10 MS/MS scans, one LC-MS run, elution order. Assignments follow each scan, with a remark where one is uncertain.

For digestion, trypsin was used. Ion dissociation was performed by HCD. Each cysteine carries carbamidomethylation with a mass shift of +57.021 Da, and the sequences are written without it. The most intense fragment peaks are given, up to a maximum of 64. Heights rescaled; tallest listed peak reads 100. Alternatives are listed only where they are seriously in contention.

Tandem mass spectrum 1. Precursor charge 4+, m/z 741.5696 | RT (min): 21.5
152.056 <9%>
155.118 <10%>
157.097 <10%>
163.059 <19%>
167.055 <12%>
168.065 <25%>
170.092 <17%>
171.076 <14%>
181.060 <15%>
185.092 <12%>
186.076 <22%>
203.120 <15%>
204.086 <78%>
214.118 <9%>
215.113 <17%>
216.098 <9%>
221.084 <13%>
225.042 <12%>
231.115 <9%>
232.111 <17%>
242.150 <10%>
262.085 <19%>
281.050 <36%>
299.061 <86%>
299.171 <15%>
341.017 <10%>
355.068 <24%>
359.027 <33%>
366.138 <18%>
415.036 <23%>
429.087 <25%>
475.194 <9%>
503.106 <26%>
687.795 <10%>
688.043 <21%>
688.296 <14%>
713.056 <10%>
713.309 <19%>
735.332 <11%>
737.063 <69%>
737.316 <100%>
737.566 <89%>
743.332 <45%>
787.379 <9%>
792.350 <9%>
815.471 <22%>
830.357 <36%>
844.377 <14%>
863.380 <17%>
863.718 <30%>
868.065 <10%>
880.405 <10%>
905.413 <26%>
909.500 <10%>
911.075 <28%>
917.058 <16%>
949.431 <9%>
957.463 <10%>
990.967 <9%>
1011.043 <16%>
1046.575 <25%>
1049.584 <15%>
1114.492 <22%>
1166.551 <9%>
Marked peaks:
- 743.332: y6
- 844.377: y7 +T
- 957.463: y8 +L
- 1114.492: y19^2+
- 792.350: y20^3+ +M(+15.99)
- 830.357: y21^3+ +N
- 863.380: y22^3+ +V
- 687.795: y23^4+ +C
- 713.056: y24^4+ +T
- 216.098: b3 +GGT
- 475.194: b5 +CV
- 737.063: prec-18^4+
- 737.316: prec-17^4+
- 688.043: y23^4+ iso1
- 688.296: y23^4+ iso2
- 713.309: y24^4+ iso1
- 737.566: prec-17^4+ iso1
- 863.718: y22^3+ iso1
Best hit: GGTCVNM(+15.99)PSGPHCLCPQHLTGNHCQK, fairly high, 90%
Error: -0.7 ppm | Order not fixed by the main ion series: P8-H18, G21-K26

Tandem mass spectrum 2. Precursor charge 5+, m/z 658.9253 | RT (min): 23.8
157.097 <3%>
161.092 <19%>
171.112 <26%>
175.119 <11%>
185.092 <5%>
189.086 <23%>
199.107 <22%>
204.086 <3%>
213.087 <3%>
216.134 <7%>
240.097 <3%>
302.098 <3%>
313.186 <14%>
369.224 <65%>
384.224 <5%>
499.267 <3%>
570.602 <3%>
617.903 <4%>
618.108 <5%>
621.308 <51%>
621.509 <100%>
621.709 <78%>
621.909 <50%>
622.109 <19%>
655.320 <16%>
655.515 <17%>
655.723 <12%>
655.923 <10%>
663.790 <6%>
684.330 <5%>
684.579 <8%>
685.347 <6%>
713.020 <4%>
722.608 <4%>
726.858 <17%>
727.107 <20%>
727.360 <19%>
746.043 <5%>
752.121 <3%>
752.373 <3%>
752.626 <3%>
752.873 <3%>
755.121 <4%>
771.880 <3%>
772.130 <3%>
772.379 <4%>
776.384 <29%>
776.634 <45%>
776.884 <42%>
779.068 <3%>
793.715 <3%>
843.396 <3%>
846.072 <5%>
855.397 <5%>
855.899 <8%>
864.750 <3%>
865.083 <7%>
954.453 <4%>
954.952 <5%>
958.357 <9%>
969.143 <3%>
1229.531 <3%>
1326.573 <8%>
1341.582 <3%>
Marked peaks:
- 175.119: y1 +R
- 369.224: y3 +PP
- 843.396: y7
- 1229.531: y10 +PEC
- 1326.573: y11 +P
- 663.790: y11^2+
- 855.397: y15^2+
- 570.602: y15^3+
- 954.453: y17^2+ +PT
- 864.750: y24^3+
- 621.308: y29^5+
- 189.086: b2 +ST
- 161.092: a2
- 655.320: prec-18^5+
- 655.515: prec-17^5+
- 313.186: internal PSK
- 384.224: internal PGTK
- 621.509: y29^5+ iso1
- 621.709: y29^5+ iso2
- 621.909: y29^5+ iso3
- 855.899: y15^2+ iso1
- 865.083: y24^3+ iso1
- 954.952: y17^2+ iso1
Best hit: STPTPSKPSSTPSKPTPGTKPPECPDFDPPR, fairly high, 90%
Error: -0.7 ppm | Order not fixed by the main ion series: S1-T2, P3-K7, P8-K14, P15-T16, P17-K20, P22-C24, P25-D28

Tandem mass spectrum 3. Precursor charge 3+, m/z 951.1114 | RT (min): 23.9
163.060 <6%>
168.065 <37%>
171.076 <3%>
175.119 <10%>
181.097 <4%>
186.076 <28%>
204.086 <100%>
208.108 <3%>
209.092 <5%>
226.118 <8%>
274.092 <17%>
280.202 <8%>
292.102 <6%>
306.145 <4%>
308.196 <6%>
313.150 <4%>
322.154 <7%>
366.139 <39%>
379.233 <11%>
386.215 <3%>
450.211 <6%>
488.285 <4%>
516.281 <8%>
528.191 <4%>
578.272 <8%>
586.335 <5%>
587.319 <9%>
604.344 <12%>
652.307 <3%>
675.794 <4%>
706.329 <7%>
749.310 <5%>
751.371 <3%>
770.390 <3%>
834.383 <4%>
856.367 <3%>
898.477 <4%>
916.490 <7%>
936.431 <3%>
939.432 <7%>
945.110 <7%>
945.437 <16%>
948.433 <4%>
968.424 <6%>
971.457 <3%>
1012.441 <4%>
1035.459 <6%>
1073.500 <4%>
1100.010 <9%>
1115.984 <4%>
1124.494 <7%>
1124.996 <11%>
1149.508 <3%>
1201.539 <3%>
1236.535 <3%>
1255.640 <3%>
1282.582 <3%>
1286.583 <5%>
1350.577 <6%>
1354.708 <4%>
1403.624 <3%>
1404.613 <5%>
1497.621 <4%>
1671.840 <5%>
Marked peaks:
- 175.119: y1 +R
- 322.154: y2 +M(+15.99)
- 450.211: y3 +Q
- 578.272: y4 +Q
- 706.329: y5 +Q
- 834.383: y6 +Q
- 948.433: y7 +N
- 1035.459: y8 +S
- 1149.508: y9 +N
- 1236.535: y10 +S
- 1350.577: y12 +GG
- 675.794: y12^2+
- 1497.621: y13 +M(+15.99)
- 749.310: y13^2+
- 968.424: y18^2+
- 1124.494: y21^2+ +PQS
- 226.118: b2 +QP
- 604.344: b6
- 916.490: b9 +PQS
- 1255.640: b13
- 1354.708: b14 +V
- 386.215: y3-64
- 770.390: y6-64
- 971.457: y8-64
- 1286.583: y12-64
- 1115.984: y21-17^2+
- 208.108: b2-18
- 209.092: b2-17
- 306.145: b3-17
- 516.281: b5-17
- 586.335: b6-18
- 587.319: b6-17
- 898.477: b9-18
- 945.110: prec-18^3+
- 945.437: prec-17^3+
- 308.196: internal PPL
- 313.150: internal PQS
- 379.233: internal PPLA
- 1124.996: y21^2+ iso1
Best hit: QPPPLAPQSPQGGVM(+15.99)GGSNSNQQQQM(+15.99)R, high, 99%
Error: -0.5 ppm | Order not fixed by the main ion series: Q1-P2, P3-A6, P7-S9, P10-G13

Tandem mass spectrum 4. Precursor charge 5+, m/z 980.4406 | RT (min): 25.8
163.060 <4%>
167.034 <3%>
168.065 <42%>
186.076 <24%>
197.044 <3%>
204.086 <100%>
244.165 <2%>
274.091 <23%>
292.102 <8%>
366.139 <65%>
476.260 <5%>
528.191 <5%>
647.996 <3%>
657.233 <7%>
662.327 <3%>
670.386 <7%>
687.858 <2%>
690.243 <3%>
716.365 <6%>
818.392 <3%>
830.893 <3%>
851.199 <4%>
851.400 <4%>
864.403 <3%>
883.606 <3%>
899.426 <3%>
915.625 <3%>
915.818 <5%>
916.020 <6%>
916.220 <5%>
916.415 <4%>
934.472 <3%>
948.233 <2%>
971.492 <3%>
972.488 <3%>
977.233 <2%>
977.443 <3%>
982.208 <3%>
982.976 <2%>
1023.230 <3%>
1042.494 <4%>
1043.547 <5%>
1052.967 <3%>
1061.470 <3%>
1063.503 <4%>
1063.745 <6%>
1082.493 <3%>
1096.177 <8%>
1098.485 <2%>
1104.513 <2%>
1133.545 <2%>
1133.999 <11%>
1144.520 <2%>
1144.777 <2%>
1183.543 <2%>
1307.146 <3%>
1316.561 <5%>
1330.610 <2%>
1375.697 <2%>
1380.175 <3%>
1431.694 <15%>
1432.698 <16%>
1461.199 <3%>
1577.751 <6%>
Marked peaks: none
Best hit: unknown

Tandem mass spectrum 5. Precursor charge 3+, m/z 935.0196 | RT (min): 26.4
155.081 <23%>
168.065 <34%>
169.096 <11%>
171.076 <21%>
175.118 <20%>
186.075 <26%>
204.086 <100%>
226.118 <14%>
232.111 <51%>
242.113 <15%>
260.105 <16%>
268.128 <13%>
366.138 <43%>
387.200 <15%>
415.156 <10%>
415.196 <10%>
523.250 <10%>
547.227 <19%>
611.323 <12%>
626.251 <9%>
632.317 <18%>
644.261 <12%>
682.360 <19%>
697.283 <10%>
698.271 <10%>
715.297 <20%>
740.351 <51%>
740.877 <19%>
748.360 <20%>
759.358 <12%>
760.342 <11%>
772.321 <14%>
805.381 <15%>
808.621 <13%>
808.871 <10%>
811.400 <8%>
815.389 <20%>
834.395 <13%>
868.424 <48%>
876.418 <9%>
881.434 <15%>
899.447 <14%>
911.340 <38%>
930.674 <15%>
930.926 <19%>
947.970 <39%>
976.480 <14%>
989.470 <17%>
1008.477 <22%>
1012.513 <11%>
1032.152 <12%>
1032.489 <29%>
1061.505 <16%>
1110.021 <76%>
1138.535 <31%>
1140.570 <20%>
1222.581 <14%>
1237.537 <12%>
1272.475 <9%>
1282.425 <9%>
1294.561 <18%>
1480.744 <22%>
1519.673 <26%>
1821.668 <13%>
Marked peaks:
- 175.118: y1 +R
- 387.200: y3 +PD
- 547.227: y4 +C
- 1282.425: y10
- 1821.668: y15
- 911.340: y15^2+
- 1272.475: y21^2+
- 260.105: b2 +CV
- 366.138: y6-18^2+
- 232.111: a2
Best hit: CVSTNM(+15.99)CIPASFHCDEESDCPDR, fairly high, 90%
Error: -2.8 ppm | Order not fixed by the main ion series: C1-V2, S3-I8, P9-H13, C14-D19, P21-D22

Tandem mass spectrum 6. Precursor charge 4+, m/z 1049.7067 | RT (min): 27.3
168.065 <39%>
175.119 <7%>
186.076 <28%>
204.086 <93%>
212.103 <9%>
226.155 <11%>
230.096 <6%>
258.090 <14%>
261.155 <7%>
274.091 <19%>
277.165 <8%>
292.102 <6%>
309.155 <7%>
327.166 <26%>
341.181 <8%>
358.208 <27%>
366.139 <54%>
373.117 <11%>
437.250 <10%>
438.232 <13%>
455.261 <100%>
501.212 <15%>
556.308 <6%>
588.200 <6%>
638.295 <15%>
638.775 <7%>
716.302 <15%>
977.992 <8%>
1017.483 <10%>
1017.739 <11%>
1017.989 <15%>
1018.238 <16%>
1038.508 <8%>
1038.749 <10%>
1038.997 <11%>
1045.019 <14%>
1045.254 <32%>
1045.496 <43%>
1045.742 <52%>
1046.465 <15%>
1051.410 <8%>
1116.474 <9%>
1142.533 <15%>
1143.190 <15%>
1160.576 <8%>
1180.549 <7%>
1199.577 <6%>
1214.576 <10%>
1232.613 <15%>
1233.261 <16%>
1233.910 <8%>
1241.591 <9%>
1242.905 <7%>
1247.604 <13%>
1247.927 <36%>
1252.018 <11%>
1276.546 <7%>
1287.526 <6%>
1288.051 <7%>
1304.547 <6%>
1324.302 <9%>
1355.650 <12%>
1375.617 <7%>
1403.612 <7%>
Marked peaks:
- 175.119: y1 +R
- 638.295: y6
- 1116.474: y10
- 1304.547: y12 +ST
- 1403.612: y13 +V
- 1252.018: y23^2+
- 1287.526: y24^2+ +A
- 501.212: y9-18^2+
- 1017.483: b9-18
- 1276.546: b11-17
- 638.775: b11-17^2+
- 1375.617: b12-17
Best hit: QPQENTTHVEEVTEAGDSEGEQSYFVSTPDEHPGGHDR, low, 60%; else anything else, low, 40%

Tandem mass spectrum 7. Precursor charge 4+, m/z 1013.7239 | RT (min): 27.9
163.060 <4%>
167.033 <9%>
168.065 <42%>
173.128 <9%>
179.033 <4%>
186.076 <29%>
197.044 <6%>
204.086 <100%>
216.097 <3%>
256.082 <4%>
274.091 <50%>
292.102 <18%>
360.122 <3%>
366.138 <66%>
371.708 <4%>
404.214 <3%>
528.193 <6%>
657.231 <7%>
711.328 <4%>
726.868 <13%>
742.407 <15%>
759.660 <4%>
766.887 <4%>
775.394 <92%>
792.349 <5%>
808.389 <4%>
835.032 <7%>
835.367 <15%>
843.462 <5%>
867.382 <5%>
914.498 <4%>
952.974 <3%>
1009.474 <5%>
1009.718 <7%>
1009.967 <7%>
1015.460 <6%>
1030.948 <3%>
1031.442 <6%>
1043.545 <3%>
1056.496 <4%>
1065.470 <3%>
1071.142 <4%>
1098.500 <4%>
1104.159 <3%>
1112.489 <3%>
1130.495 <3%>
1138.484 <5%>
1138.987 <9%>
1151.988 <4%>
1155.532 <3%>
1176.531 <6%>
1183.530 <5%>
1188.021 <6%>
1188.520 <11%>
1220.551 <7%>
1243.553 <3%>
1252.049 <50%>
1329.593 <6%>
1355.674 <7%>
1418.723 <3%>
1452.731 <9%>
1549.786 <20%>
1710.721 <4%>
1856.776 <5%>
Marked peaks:
- 404.214: y3 +QEK
- 742.407: y6 +PLQ
- 371.708: y6^2+
- 843.462: y7 +T
- 914.498: y8 +A
- 1043.545: y9 +E
- 1355.674: y12 +PSQ
- 1452.731: y13 +P
- 726.868: y13^2+
- 1549.786: y14 +P
- 775.394: y14^2+
- 1030.948: b19^2+
- 1138.484: b21^2+ +SQ
- 1188.021: b22^2+ +V
- 792.349: b22^3+
- 1252.049: b23^2+ +Q
- 835.032: b23^3+
- 867.382: b24^3+ +P
- 1104.159: b31^3+
- 766.887: y14-17^2+
- 173.128: a2
- 1009.474: prec-17^4+
- 360.122: internal PM(+15.99)D
- 835.367: b23^3+ iso1
- 1009.718: prec-17^4+ iso1
- 1009.967: prec-17^4+ iso2
- 1031.442: b19^2+ iso1
- 1138.987: b21^2+ iso1
- 1188.520: b22^2+ iso1
Best hit: SLPM(+15.99)DHPDSSQHGPPFEGQSQVQPPPSQEATPLQQEK, fairly high, 90%
Error: +0.3 ppm | Order not fixed by the main ion series: S1-Q19, S20-Q21, P26-Q28, P32-Q34, Q35-K37

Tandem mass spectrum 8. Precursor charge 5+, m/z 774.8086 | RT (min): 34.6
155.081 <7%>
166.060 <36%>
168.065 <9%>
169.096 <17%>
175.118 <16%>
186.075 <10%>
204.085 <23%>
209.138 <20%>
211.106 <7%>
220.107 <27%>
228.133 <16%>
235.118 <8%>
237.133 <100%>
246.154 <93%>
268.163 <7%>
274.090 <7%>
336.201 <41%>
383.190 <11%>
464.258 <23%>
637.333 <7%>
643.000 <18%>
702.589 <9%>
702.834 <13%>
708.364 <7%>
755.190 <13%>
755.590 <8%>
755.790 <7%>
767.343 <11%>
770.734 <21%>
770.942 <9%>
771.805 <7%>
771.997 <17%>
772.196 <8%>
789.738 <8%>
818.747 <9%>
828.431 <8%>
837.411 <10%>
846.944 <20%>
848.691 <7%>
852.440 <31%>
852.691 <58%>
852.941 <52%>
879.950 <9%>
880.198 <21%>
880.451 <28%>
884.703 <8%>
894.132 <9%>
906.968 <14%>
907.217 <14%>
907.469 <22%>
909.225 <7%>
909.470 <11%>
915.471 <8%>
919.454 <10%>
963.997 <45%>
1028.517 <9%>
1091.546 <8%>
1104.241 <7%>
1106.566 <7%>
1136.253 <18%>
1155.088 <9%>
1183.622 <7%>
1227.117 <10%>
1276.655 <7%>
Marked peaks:
- 175.118: y1 +R
- 246.154: y2 +A
- 708.364: y6
- 837.411: y7 +E
- 846.944: y15^2+
- 915.471: y16^2+ +H
- 963.997: y17^2+ +P
- 643.000: y17^3+
- 1028.517: y18^2+ +E
- 1106.566: y20^2+ +GV
- 1155.088: y21^2+ +P
- 1227.117: y23^2+ +SG
- 1276.655: y24^2+ +V
- 894.132: y25^3+ +K
- 1136.253: y33^3+
- 237.133: b2 +VH
- 336.201: b3 +V
- 464.258: b4 +Q
- 1091.546: b11
- 906.968: y16-17^2+
- 828.431: b8-18
- 209.138: a2
- 155.081: internal GP
- 169.096: internal PA
- 228.133: internal VQ
- 235.118: internal PH
- 268.163: internal PAV
- 383.190: internal PAVD
- 907.469: y16-17^2+ iso1
Best hit: VHVQPAVDTSGVKVSGPGVEPHGVLREVTTEFTVDAR, high, 99%
Error: -0.1 ppm | Order not fixed by the main ion series: V1-H2, P5-G11, S15-G16, G18-V19, G23-T30, F32-D35

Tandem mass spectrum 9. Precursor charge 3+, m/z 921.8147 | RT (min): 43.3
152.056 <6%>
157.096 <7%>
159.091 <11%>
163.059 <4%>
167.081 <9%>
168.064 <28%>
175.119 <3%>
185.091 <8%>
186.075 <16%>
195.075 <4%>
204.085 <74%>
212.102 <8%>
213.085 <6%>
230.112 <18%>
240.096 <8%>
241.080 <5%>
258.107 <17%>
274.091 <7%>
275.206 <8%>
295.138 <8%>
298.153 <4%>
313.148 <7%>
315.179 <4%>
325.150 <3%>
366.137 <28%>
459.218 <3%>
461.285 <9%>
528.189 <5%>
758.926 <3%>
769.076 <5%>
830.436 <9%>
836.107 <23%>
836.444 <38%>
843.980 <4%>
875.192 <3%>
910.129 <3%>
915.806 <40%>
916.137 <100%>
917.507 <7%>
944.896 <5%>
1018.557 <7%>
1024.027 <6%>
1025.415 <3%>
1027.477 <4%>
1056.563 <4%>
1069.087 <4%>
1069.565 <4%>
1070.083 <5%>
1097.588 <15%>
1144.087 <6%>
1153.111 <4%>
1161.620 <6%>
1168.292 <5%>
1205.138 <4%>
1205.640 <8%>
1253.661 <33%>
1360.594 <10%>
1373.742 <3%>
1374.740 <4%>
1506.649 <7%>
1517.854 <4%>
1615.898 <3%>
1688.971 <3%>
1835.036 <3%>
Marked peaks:
- 275.206: y2 +KK
- 461.285: y3 +W
- 758.926: y13^2+
- 1615.898: y14 +V
- 843.980: y15^2+ +A
- 917.507: y16^2+ +F
- 1018.557: y18^2+ +TT
- 1069.087: y19^2+ +T
- 1097.588: y20^2+ +G
- 1161.620: y21^2+ +Q
- 1205.138: y22^2+ +S
- 1253.661: y23^2+ +P
- 836.107: y23^3+
- 258.107: b2 +QE
- 1153.111: y21-17^2+
- 240.096: b2-18
- 241.080: b2-17
- 230.112: a2
- 915.806: prec-18^3+
- 916.137: prec-17^3+
- 157.096: internal PS-28
- 167.081: internal PS-18
- 185.091: internal PS
- 295.138: internal PSQ-18
- 313.148: internal PSQ
- 315.179: internal WK
- 159.091: immonium W
- 836.444: y23^3+ iso1
- 1205.640: y22^2+ iso1
Best hit: QEPSQGTTTFAVTSILRVAAEDWKK, high, 99%
Error: -0.6 ppm | Order not fixed by the main ion series: Q1-E2, T13-D22

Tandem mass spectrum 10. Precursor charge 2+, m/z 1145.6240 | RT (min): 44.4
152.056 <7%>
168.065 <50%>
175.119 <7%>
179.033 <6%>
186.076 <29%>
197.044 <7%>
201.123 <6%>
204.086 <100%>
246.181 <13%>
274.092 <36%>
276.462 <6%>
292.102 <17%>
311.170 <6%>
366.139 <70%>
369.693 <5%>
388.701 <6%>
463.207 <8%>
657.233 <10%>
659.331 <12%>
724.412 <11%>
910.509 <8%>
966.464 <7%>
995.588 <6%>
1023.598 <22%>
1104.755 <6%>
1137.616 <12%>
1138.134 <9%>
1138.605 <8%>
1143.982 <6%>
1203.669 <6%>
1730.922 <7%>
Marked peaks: none
Best hit: unknown